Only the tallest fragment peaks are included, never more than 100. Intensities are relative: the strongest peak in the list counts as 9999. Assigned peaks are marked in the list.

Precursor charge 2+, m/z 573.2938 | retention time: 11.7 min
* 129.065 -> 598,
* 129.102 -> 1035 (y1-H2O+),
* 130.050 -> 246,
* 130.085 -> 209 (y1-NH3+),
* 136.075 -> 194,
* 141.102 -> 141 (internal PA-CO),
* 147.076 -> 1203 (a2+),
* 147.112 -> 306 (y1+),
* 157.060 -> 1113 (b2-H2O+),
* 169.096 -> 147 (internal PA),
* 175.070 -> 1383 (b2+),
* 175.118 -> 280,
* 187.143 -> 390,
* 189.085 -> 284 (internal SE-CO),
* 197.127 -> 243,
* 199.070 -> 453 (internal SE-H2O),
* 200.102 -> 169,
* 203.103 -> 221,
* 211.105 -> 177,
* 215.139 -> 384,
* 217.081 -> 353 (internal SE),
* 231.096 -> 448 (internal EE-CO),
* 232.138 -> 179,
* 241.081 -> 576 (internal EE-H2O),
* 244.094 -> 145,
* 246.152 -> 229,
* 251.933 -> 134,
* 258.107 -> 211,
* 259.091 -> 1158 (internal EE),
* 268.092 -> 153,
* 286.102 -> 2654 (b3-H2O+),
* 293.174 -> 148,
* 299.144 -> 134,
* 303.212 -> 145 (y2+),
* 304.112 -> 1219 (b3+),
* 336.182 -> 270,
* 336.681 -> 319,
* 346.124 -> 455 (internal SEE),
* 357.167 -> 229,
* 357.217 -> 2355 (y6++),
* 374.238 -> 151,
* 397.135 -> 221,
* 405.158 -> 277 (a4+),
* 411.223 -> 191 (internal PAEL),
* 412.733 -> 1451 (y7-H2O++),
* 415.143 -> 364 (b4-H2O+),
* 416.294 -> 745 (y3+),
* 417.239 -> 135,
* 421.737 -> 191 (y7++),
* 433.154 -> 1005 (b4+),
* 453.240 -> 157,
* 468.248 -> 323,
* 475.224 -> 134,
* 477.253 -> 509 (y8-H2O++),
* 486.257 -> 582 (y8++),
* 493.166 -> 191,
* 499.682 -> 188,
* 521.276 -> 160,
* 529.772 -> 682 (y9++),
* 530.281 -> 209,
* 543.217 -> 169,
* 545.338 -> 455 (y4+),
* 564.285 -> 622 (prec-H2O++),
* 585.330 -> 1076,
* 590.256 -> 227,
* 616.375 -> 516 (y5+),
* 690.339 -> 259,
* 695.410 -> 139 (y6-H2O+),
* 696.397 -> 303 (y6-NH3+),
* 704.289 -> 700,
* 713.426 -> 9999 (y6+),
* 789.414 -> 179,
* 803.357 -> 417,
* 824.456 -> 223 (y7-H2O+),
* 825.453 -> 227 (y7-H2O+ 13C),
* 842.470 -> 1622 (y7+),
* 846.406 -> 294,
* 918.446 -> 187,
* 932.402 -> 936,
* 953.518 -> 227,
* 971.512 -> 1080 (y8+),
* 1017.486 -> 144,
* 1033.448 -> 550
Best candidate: SSEEPAELRK 99%
Modifications: none
Elemental formula: C47H80N14O19
Calculated mass: 1144.5724 Da
Precursor error: +0.6 ppm
Matched intensity: 75%
Cleavages seen: 9 of 9
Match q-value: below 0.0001
Precursor neutral mass: 1144.573 Da

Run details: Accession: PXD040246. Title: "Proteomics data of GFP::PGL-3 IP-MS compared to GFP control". The sample derives from Caenorhabditis elegans. Experimental condition: material: embryos; treatment: heat stress (26 °C); extract: GFP-Trap immunoprecipitation. The digesting enzyme was trypsin. Which instrument and fragmentation? Orbitrap Exploris 480 and HCD.